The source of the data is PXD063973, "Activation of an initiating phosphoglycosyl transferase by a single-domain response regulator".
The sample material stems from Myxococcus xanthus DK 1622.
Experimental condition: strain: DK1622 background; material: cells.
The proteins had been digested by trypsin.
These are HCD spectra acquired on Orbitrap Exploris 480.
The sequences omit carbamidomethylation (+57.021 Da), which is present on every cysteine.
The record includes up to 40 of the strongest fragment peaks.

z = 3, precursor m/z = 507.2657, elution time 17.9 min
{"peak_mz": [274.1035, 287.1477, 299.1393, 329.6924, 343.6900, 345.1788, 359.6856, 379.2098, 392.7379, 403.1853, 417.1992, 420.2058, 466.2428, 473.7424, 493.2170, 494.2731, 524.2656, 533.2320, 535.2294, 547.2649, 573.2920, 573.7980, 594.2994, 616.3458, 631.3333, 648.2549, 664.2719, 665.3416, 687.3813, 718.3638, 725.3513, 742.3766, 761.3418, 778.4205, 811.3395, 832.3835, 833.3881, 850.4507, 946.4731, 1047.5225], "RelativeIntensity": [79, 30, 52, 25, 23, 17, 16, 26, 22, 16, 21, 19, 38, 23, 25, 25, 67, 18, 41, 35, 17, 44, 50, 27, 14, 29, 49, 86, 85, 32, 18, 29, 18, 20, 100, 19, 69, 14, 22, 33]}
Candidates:
#1 QGKLDEALAQYQR (0.90)
Modified residues: none | Molecular formula: C65H106N20O22 | Calculated mass: 1518.7791 Da | Mass error: -2.5 ppm | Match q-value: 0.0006 | Protein match: Tetratricopeptide repeat protein (MXAN_5319, Q1D1K3) | Location: 701-713 | Taxon: Myxococcus xanthus | Order taken from the database: Q1-L4, D5-A7, Y11-R13
Fragment annotation: 466.2428 is y3, 547.2649 is y9²⁺, 594.2994 is y4, 665.3416 is y5, 725.3513 is b7-NH3, 742.3766 is b7, 778.4205 is y6
Further peaks fit a co-eluting peptide: TGDVVTIDSHGYVR [z=3] - 274.1035 is b3, 494.2731 is y4, 573.2920 is b6, 631.3333 is y5, 718.3638 is y6, 833.3881 is y7, 946.4731 is y8, 1047.5225 is y9